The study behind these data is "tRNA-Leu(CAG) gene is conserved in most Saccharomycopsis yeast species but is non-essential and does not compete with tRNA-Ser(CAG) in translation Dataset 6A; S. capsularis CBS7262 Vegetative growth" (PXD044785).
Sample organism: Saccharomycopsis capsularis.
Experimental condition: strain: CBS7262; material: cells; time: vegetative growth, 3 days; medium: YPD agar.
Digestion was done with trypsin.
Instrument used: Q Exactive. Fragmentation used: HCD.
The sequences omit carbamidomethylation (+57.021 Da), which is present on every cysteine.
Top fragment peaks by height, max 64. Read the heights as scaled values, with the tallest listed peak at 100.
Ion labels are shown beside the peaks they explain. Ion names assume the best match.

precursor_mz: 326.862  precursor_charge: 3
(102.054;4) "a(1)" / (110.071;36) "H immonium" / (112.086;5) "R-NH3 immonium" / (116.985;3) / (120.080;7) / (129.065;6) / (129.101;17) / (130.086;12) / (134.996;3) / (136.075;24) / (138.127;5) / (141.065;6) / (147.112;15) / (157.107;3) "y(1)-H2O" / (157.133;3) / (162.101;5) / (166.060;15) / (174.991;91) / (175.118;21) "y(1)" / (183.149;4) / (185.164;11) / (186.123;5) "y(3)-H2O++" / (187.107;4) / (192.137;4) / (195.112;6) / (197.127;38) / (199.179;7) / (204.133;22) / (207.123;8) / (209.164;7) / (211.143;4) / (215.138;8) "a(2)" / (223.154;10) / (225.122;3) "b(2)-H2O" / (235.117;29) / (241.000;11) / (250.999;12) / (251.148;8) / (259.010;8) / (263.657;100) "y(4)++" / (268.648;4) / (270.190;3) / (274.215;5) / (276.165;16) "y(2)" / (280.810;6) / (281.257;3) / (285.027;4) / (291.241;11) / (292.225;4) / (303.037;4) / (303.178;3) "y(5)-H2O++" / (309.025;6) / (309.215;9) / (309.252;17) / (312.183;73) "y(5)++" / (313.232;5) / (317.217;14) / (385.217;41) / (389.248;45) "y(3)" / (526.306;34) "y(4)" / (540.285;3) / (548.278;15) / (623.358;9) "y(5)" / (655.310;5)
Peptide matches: {"ELLPHITR": "99%"}
Modifications: none | Chemical formula: C44H75N13O12 | Monoisotopic mass: 977.5658 Da | Share of listed intensity explained: 39% | Cleavages seen: 5 of 7 | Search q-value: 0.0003 | Observed mass: 977.564 Da | Residues whose order the peaks leave open: E1-L3